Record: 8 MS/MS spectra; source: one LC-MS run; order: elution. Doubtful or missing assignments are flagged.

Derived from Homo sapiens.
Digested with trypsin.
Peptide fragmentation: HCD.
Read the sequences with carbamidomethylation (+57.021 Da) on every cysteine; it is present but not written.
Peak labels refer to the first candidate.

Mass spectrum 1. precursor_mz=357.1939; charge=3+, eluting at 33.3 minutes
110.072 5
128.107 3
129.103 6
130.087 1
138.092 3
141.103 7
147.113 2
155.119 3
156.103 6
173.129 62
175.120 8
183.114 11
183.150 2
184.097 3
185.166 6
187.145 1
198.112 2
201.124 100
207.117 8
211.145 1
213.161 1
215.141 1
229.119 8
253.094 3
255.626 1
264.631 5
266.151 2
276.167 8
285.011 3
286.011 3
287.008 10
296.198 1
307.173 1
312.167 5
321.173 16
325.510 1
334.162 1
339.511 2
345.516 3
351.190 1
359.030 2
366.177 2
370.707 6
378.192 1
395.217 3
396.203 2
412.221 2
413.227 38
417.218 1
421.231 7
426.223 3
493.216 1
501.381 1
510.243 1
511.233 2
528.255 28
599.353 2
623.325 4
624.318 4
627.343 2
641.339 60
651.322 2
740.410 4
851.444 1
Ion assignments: 175.12 -> y1 +R, 276.17 -> y2 +T, 413.23 -> y3 +H, 207.12 -> y3^2+, 528.26 -> y4 +D, 264.63 -> y4^2+, 641.34 -> y5 +L, 321.17 -> y5^2+, 740.41 -> y6 +V, 370.71 -> y6^2+, 421.23 -> y7^2+ +T, 229.12 -> b2 +DL, 395.22 -> y3-18, 396.20 -> y3-17, 198.11 -> y3-18^2+, 510.24 -> y4-18, 511.23 -> y4-17, 255.63 -> y4-18^2+, 623.33 -> y5-18, 624.32 -> y5-17, 312.17 -> y5-18^2+, 412.22 -> y7-18^2+, 201.12 -> a2, 351.19 -> prec-18^3+, 185.17 -> int VL-28, 187.15 -> int LT-28, 213.16 -> int VL, 215.14 -> int LT, 253.09 -> int DH, 366.18 -> int LDH, 110.07 -> imm H
Suggested sequence: DLTVLDHTR (99%)
Elemental formula: C45H76N14O16

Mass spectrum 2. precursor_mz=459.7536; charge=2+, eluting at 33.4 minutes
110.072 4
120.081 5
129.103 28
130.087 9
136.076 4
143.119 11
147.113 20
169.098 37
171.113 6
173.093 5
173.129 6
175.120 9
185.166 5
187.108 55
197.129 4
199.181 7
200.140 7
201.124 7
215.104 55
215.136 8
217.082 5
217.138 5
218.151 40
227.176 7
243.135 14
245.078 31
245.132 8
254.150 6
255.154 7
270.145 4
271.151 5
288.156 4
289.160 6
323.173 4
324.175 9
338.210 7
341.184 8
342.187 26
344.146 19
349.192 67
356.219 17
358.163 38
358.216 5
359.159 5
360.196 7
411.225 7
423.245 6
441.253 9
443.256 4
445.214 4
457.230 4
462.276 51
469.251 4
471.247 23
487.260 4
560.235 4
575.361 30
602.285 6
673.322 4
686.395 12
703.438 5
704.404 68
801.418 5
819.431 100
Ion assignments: 147.11 -> y1 +K, 218.15 -> y2 +A, 349.19 -> y3 +M, 462.28 -> y4 +I, 575.36 -> y5 +I, 704.40 -> y6 +Q[Deamidated], 819.43 -> y7 +D, 215.10 -> b2 +VD, 344.15 -> b3 +Q[Deamidated], 457.23 -> b4 +I, 129.10 -> y1-18, 130.09 -> y1-17, 200.14 -> y2-18, 201.12 -> y2-17, 801.42 -> y7-18, 187.11 -> a2, 199.18 -> int II-28, 217.08 -> int DQ[Deamidated]-28, 217.14 -> int IM-28, 227.18 -> int II, 243.14 -> int Q[Deamidated]I, 245.08 -> int DQ[Deamidated], 245.13 -> int IM, 356.22 -> int Q[Deamidated]II, 358.16 -> int DQ[Deamidated]I, 358.22 -> int IIM, 471.25 -> int DQ[Deamidated]II, 487.26 -> int Q[Deamidated]IIM
Suggested sequence: VDQ[Deamidated]IIMAK (99%)
Elemental formula: C40H71N9O13S

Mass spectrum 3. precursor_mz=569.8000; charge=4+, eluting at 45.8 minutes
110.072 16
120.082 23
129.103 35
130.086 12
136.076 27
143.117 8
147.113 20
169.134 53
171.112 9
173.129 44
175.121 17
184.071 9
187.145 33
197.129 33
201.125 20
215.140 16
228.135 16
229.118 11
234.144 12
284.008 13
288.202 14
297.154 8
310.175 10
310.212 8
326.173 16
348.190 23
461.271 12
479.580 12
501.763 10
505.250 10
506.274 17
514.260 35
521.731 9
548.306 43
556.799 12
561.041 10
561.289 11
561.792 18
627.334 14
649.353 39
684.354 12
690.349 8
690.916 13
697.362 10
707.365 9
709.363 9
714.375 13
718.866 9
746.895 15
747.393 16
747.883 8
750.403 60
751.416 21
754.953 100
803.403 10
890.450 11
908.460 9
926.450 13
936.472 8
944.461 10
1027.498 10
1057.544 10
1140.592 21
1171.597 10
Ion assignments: 147.11 -> y1 +K, 234.14 -> y2 +S, 348.19 -> y3 +N, 461.27 -> y4 +L, 548.31 -> y5 +S, 649.35 -> y6 +T, 750.40 -> y7 +T, 908.46 -> y9 +SA, 197.13 -> b2 +PV, 326.17 -> b3 +E, 926.45 -> b8, 1027.50 -> b9 +T, 514.26 -> b9^2+, 1140.59 -> b10 +L, 627.33 -> b11^2+ +L, 129.10 -> y1-18, 130.09 -> y1-17, 890.45 -> y9-18, 505.25 -> b9-18^2+, 561.79 -> b10-18^2+, 169.13 -> a2
Suggested sequence: PVELSDRETLLN[Deamidated]SATTSLNSK (50%) / PVELSDRETLLNSATTSLNSK selected as M+1 (45%)
The 1 Da shift has two readings: isotope or deamidation.

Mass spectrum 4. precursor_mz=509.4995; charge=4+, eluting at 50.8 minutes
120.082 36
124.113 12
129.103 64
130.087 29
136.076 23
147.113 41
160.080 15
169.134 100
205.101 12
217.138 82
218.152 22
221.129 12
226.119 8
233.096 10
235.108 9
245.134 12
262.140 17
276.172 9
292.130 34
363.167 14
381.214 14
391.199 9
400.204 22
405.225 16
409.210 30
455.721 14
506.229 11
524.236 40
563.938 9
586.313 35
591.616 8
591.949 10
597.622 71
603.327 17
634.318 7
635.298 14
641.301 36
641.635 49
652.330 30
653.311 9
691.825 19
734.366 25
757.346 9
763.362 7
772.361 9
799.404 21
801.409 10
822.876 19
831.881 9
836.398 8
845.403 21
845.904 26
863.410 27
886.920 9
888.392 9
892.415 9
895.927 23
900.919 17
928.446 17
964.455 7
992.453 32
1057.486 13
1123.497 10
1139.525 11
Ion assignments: 147.11 -> y1 +K, 262.14 -> y2 +N[Deamidated], 409.21 -> y3 +F, 524.24 -> y4 +D, 652.33 -> y5 +K, 799.40 -> y6 +F, 400.20 -> y6^2+, 928.45 -> y7 +E, 1057.49 -> y8 +E, 845.40 -> y13^2+, 563.94 -> y13^3+, 895.93 -> y14^2+ +T, 597.62 -> y14^3+, 641.30 -> y15^3+ +M, 245.13 -> b2 +IM, 591.95 -> b14^3+, 129.10 -> y1-18, 130.09 -> y1-17, 506.23 -> y4-18, 634.32 -> y5-18, 391.20 -> y6-18^2+, 455.72 -> y7-18^2+, 763.36 -> y12-17^2+, 836.40 -> y13-18^2+, 886.92 -> y14-18^2+, 217.14 -> a2, 205.10 -> int MT-28, 233.10 -> int MT, 276.17 -> int FK, 405.23 -> int TFR, 120.08 -> imm F, 641.64 -> y15^3+ 13C, 845.90 -> y13^2+ 13C
Suggested sequence: IMTFRPTMEEFKDFN[Deamidated]K (99%)
Elemental formula: C92H139N21O27S2

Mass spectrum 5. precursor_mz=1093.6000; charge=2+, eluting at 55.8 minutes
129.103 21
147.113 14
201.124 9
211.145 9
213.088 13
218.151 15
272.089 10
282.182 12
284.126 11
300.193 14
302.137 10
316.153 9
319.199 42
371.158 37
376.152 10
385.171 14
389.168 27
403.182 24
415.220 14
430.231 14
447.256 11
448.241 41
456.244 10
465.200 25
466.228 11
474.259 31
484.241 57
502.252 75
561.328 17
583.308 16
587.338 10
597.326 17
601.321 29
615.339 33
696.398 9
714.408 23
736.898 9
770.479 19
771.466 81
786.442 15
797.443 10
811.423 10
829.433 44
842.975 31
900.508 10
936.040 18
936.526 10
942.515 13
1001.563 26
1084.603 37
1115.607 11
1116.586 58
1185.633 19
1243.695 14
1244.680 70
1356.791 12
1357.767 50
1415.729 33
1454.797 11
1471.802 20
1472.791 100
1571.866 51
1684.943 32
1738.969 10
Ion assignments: 147.11 -> y1 +K, 218.15 -> y2 +A, 319.20 -> y3 +T, 448.24 -> y4 +Q[Deamidated], 561.33 -> y5 +I, 771.47 -> y7 +PL, 900.51 -> y8 +E, 1001.56 -> y9 +T, 1116.59 -> y10 +D, 1244.68 -> y11 +K, 1357.77 -> y12 +I, 1472.79 -> y13 +D, 736.90 -> y13^2+, 1571.87 -> y14 +V, 786.44 -> y14^2+, 1684.94 -> y15 +L, 842.98 -> y15^2+, 936.04 -> y17^2+ +SV, 201.12 -> b2 +IS, 316.15 -> b3 +D, 403.18 -> b4 +S, 502.25 -> b5 +V, 615.34 -> b6 +L, 714.41 -> b7 +V, 829.43 -> b8 +D, 942.52 -> b9 +I, 1185.63 -> b11 +KD, 1415.73 -> b13 +TE, 1738.97 -> b16 +PLI, 129.10 -> y1-18, 430.23 -> y4-18, 1454.80 -> y13-18, 385.17 -> b4-18, 484.24 -> b5-18, 597.33 -> b6-18, 696.40 -> b7-18, 811.42 -> b8-18, 474.26 -> a5, 1084.60 -> prec-18^2+, 211.15 -> int PL, 282.18 -> int SVL-18, 284.13 -> int DSV-18, 300.19 -> int SVL, 302.14 -> int DSV, 389.17 -> int SDSV, 415.22 -> int DSVL
Suggested sequence: ISDSVLVDIKDTEPLIQ[Deamidated]TAK (99%)
Elemental formula: C96H164N22O35

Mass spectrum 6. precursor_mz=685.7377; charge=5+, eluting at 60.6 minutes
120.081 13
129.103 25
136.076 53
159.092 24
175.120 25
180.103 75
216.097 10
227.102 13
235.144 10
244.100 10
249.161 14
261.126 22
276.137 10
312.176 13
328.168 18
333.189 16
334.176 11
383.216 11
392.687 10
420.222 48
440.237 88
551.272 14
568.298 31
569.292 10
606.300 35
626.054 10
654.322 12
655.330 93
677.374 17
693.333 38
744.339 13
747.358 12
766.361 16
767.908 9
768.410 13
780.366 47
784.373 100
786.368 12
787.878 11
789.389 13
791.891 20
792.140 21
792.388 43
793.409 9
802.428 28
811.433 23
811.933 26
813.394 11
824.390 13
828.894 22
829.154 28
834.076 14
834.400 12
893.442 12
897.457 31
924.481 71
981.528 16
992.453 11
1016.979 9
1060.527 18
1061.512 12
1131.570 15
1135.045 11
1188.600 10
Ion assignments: 175.12 -> y1 +R, 312.18 -> y2 +H, 383.22 -> y3 +A, 440.24 -> y4 +G, 568.30 -> y5 +Q, 655.33 -> y6 +S, 328.17 -> y6^2+, 784.37 -> y7 +E, 392.69 -> y7^2+, 897.46 -> y8 +I, 1060.53 -> y9 +Y, 261.13 -> b2 +IM[Oxidation], 551.27 -> y5-17, 276.14 -> y5-17^2+, 766.36 -> y7-18, 334.18 -> int YVA, 120.08 -> imm F, 136.08 -> imm Y
Suggested sequence: IM[Oxidation]TFRPTMEEFKDFNKYVAYIESQGAHR (85%)
Elemental formula: C154H230N40O45S2
Looks chimeric with: DLTVLDHTRPTALTSPELSSWSASR [z=4] - 333.19 -> y3, 420.22 -> y4, 606.30 -> y5, 693.33 -> y6, 780.37 -> y7

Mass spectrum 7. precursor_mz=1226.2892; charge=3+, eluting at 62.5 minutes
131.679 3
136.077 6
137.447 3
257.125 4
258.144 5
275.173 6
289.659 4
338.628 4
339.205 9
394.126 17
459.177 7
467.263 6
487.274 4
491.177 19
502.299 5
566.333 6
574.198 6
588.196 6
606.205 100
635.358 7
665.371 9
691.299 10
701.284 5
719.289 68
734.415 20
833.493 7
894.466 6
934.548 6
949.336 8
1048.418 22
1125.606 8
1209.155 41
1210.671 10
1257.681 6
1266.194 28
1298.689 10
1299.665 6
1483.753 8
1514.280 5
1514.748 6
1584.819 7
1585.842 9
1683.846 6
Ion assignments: 275.17 -> y2 +QK, 502.30 -> y4 +NI, 665.37 -> y5 +Y, 894.47 -> y7 +TQ, 1298.69 -> y11, 1483.75 -> y13 +GQ, 1584.82 -> y14 +T, 1683.85 -> y15 +V, 1209.16 -> y22^2+, 491.18 -> b4, 606.21 -> b5 +D, 719.29 -> b6 +I, 949.34 -> b8 +DD, 1048.42 -> b9 +V, 258.14 -> y2-17, 588.20 -> b5-18, 701.28 -> b6-18, 691.30 -> a6, 257.13 -> int QQ, 339.21 -> int PIQ, 394.13 -> int YDD, 459.18 -> int DDID, 467.26 -> int PIQQ, 566.33 -> int PIQQV, 136.08 -> imm Y
Suggested sequence: [Gln->pyro-Glu]-QTYDDIDDVVIPAPIQQVVTGQSGLFTQYNIQK (90%)
Elemental formula: C165H254N40O55

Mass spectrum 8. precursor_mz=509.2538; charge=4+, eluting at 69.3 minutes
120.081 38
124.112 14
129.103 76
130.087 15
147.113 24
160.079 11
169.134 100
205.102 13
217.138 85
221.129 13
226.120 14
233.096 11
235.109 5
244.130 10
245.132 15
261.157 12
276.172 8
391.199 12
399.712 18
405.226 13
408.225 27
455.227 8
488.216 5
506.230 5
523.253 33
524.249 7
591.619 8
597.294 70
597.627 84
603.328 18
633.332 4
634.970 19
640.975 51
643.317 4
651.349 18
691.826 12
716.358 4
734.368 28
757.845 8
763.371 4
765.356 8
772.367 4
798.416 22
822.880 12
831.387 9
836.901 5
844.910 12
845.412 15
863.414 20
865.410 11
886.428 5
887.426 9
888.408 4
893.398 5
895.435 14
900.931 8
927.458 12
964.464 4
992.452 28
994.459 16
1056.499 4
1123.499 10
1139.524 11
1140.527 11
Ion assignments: 147.11 -> y1 +K, 261.16 -> y2 +N, 408.23 -> y3 +F, 523.25 -> y4 +D, 651.35 -> y5 +K, 798.42 -> y6 +F, 399.71 -> y6^2+, 927.46 -> y7 +E, 1056.50 -> y8 +E, 844.91 -> y13^2+, 895.44 -> y14^2+ +T, 597.29 -> y14^3+, 640.98 -> y15^3+ +M, 245.13 -> b2 +IM, 887.43 -> b14^2+, 129.10 -> y1-18, 130.09 -> y1-17, 244.13 -> y2-17, 391.20 -> y3-17, 506.23 -> y4-17, 633.33 -> y5-18, 455.23 -> y7-18^2+, 886.43 -> y14-18^2+, 217.14 -> a2, 205.10 -> int MT-28, 233.10 -> int MT, 276.17 -> int FK, 405.23 -> int TFR, 120.08 -> imm F, 597.63 -> y14^3+ 13C, 845.41 -> y13^2+ 13C
Suggested sequence: IMTFRPTMEEFKDFNK (99%)
Elemental formula: C92H140N22O26S2